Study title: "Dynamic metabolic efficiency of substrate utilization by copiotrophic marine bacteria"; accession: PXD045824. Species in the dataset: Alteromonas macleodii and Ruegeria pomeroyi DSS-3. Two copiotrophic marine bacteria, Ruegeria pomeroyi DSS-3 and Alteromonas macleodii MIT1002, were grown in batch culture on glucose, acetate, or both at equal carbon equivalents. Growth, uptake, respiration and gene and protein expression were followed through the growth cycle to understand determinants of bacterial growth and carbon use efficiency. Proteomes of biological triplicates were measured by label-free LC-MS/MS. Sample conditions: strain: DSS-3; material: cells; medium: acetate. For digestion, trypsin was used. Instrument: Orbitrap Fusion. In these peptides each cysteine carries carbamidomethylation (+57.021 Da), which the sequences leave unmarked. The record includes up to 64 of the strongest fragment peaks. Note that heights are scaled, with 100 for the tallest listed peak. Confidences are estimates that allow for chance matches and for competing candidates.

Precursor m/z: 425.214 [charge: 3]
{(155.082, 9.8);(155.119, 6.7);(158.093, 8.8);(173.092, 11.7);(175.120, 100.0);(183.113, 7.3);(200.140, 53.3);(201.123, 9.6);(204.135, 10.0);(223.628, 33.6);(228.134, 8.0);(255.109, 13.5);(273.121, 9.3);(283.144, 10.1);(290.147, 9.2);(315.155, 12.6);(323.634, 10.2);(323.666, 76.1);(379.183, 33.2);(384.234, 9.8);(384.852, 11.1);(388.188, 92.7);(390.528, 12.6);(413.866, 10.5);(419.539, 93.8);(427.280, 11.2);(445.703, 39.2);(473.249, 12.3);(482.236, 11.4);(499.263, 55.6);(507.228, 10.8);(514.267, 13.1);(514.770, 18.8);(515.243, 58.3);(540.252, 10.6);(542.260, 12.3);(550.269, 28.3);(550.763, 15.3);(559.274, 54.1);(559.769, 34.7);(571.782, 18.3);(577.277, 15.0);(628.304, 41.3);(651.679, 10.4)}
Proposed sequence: NIRDEAERDR [very high, 99%]
Mods: none
Chemical formula: C49H84N20O20
Theoretical neutral mass: 1272.6171 Da
Bond coverage: 7 of 9
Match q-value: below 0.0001
Species: Ruegeria pomeroyi
Marked peaks: 158.09 -> y1-NH3 | 175.12 -> y1 | 200.14 -> a2 | 223.63 -> y3^2 | 228.13 -> b2 | 273.12 -> y2-NH3 | 290.15 -> y2 | 315.16 -> y5-NH3^2 | 323.67 -> y5^2 | 379.18 -> y6-H2O^2 | 384.23 -> b3 | 388.19 -> y6^2 | 419.54 -> precursor-NH3^3 | 445.70 -> y7^2 | 482.24 -> b4-NH3 | 499.26 -> b4 | 514.27 -> int. IRDE | 515.24 -> y8-NH3^2 | 571.78 -> y9-NH3^2 | 628.30 -> b5